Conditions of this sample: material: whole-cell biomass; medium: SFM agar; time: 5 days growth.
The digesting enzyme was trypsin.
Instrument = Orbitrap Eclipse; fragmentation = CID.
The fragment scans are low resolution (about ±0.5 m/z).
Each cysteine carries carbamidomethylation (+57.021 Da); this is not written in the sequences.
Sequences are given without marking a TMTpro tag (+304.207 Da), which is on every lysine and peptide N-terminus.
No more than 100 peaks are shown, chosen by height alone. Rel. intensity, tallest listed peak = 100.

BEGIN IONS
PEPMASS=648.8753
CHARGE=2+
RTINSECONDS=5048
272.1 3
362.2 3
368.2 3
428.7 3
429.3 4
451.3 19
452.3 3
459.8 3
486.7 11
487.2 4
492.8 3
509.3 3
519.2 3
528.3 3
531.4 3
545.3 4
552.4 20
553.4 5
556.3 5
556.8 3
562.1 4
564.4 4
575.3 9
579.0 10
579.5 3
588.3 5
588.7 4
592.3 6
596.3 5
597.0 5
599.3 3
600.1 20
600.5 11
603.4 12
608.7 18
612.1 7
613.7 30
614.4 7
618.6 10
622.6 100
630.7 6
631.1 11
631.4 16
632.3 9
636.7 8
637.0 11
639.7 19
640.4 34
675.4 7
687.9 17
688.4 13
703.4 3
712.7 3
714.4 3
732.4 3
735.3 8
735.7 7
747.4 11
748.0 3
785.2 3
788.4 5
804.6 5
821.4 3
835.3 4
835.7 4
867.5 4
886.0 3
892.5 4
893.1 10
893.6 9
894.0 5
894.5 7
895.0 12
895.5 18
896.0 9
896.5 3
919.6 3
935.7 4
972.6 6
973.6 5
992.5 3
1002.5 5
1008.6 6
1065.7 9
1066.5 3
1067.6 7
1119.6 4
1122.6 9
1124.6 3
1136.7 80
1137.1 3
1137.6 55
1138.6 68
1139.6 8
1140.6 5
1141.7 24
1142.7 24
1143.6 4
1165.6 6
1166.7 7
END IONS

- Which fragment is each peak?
  y5 = 675.4, y6 = 788.4, y7 = 935.7, b1 = 362.2, b2 = 509.3, b3 = 622.6, b4 = 735.3, b5 = 895.5, b6 = 1008.6, b7 = 1122.6, y2-NH3 = 272.1, precursor-H2O++ = 640.4

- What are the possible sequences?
  #1 GFLLCLNR (0.99)

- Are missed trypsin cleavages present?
  The peptide contains none.